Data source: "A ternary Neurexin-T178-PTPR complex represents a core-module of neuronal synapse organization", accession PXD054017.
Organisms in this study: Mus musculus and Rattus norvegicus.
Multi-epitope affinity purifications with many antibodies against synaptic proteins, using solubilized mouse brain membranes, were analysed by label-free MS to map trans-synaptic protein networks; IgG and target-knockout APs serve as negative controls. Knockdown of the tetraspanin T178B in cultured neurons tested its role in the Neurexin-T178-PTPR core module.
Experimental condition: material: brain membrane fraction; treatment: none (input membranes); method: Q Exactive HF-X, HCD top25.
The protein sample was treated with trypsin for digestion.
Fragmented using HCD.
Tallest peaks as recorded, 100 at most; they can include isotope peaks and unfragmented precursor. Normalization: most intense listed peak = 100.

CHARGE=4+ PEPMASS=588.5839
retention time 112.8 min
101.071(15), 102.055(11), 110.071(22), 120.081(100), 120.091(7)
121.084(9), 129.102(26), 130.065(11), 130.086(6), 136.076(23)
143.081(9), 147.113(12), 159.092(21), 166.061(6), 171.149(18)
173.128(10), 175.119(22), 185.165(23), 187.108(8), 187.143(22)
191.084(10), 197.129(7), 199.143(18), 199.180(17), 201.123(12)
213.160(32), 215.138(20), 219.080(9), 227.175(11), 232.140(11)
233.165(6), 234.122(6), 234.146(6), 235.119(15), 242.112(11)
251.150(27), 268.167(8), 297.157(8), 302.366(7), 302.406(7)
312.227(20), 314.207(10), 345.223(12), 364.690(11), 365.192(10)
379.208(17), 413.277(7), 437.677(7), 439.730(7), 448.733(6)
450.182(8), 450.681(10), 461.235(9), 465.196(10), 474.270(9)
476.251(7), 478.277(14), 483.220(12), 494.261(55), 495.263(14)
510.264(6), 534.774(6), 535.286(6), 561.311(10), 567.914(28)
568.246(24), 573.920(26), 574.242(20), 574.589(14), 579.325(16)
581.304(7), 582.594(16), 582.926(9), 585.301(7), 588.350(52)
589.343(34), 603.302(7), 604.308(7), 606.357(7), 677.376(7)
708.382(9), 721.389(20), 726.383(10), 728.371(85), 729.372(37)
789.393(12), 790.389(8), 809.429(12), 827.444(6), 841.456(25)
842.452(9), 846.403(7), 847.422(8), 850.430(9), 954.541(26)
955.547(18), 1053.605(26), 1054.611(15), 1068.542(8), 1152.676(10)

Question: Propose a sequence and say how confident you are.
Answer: LHQVTFTSATLVVIIPHPYSK [99%]

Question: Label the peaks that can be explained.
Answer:
* 101.071 = imm. Q
* 110.071 = imm. H
* 120.081 = imm. F
* 121.084 = imm. F 13C
* 129.102 = y1-H2O+
* 130.086 = y1-NH3+
* 136.076 = imm. Y
* 147.113 = y1+
* 171.149 = int VV-CO
* 173.128 = int VT-CO
* 185.165 = int LV-CO
* 187.143 = int TL-CO
* 197.129 = int TL-H2O
* 199.143 = int VV
* 199.180 = int II-CO
* 201.123 = int VT
* 213.160 = int LV
* 215.138 = int TL
* 227.175 = int II
* 234.146 = y2+
* 235.119 = int PH
* 251.150 = b2+
* 312.227 = int LVV
* 314.207 = int TLV
* 364.690 = y6++
* 365.192 = int HQV
* 379.208 = b3+
* 413.277 = int TLVV
* 448.733 = b8-H2O++
* 476.251 = y4-H2O+
* 478.277 = b4+
* 494.261 = y4+
* 495.263 = y4+ 13C
* 534.774 = b10-H2O++
* 561.311 = b5-H2O+
* 579.325 = b5+
* 708.382 = b6-H2O+
* 728.371 = y6+
* 729.372 = y6+ 13C
* 809.429 = b7-H2O+
* 827.444 = b7+
* 841.456 = y7+
* 842.452 = y7+ 13C
* 954.541 = y8+
* 955.547 = y8+ 13C
* 1053.605 = y9+
* 1054.611 = y9+ 13C
* 1068.542 = b10-H2O+
* 1152.676 = y10+

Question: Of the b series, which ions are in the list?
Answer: b2, b3, b4, b5 and b7.